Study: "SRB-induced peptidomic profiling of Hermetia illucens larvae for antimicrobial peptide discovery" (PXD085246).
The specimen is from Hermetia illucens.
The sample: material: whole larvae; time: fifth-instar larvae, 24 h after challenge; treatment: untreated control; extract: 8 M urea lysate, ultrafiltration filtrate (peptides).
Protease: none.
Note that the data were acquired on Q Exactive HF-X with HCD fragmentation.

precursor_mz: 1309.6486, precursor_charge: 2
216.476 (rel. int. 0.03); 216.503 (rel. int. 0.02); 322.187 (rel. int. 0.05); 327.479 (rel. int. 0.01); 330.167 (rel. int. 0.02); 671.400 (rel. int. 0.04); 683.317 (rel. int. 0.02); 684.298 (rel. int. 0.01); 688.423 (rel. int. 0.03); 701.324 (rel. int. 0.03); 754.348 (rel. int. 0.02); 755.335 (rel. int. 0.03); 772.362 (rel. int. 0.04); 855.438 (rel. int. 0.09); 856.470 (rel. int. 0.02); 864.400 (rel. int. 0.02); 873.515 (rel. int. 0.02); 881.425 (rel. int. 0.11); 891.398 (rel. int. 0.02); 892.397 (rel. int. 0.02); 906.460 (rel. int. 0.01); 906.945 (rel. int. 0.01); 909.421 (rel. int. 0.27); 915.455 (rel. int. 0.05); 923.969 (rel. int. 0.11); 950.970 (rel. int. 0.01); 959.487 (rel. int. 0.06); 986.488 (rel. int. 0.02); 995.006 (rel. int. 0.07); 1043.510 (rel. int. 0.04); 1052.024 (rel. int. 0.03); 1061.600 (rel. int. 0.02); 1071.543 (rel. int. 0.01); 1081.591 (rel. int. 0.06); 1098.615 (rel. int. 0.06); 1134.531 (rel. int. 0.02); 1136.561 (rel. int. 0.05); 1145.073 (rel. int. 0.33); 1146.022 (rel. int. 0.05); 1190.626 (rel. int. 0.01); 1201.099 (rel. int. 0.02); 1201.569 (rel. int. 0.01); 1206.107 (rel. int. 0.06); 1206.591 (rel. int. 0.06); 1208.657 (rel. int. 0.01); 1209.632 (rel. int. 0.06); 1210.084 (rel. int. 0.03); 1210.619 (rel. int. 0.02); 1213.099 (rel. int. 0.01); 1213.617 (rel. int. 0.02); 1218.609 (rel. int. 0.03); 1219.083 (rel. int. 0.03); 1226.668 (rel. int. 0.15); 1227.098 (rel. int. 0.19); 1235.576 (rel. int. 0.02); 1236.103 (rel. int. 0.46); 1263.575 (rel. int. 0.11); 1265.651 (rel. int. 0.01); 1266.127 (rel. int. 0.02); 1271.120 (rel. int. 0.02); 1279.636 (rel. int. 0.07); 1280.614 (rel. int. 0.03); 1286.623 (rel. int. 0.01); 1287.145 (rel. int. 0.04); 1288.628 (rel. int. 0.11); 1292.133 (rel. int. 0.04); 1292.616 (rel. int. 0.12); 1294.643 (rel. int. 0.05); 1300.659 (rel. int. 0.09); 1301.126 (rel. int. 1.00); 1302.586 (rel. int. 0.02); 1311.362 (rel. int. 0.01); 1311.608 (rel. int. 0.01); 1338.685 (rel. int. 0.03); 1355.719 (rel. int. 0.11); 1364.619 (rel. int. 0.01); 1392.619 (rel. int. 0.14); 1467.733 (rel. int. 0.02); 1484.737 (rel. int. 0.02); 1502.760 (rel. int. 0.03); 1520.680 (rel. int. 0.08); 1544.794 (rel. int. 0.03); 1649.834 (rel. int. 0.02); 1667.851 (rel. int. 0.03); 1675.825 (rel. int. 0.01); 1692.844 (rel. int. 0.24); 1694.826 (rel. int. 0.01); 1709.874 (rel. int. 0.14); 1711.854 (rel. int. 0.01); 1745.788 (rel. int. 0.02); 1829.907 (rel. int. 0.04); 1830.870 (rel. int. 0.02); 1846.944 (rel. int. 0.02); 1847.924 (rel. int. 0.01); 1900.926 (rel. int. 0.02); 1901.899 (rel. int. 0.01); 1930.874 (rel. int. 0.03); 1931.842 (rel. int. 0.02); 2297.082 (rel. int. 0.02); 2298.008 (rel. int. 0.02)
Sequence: SLEWNAAHPQEEQPQGQPIRRF, 99%
Mods: none
Chemical formula: C115H172N36O35
Error: +1.6 ppm
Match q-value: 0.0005
Source protein: Uncharacterized protein (HERILL_LOCUS5467, A0A7R8ULW8)
Neutral mass: 2617.283 Da
Residues the ladder does not order: L2-E3, P9-Q10, P14-Q15, G16-Q17, P18-R20
Annotated peaks:
- y2+ +RF, 322.19
- y5+ +PIR, 688.42
- y7+ +GQ, 873.52
- y9+ +PQ, 1098.62
- y10+ +Q, 1226.67
- y11+ +E, 1355.72
- y14+ +PQE, 1709.87
- y14++, 855.44
- y15+ +H, 1846.94
- y15++, 923.97
- y16++ +A, 959.49
- y17++ +A, 995.01
- y18++ +N, 1052.02
- y19++ +W, 1145.07
- y21++ +LE, 1266.13
- b3+ +SLE, 330.17
- b6+ +WNA, 701.32
- b7+ +A, 772.36
- b8+ +H, 909.42
- b10+ +PQ, 1134.53
- b11+ +E, 1263.58
- b12+ +E, 1392.62
- b13+ +Q, 1520.68
- b15+ +PQ, 1745.79
- b17+ +GQ, 1930.87
- b20+ +PIR, 2297.08
- b21++ +R, 1227.10
- y5-NH3+, 671.40
- y7-NH3+, 856.47
- y9-NH3+, 1081.59
- y11-NH3+, 1338.69
- y12-NH3+, 1467.73
- y14-NH3+, 1692.84
- y15-NH3+, 1829.91
- y15-NH3++, 915.46
- y16-NH3+, 1900.93
- y16-NH3++, 950.97
- y17-NH3++, 986.49
- y18-NH3++, 1043.51
- y19-NH3++, 1136.56
- b6-H2O+, 683.32
- b6-NH3+, 684.30
- b7-H2O+, 754.35
- b7-NH3+, 755.34
- b8-NH3+, 892.40
- b15-H2O++, 864.40
- a8+, 881.43
- a11+, 1235.58
- a12+, 1364.62
- prec-NH3++, 1301.13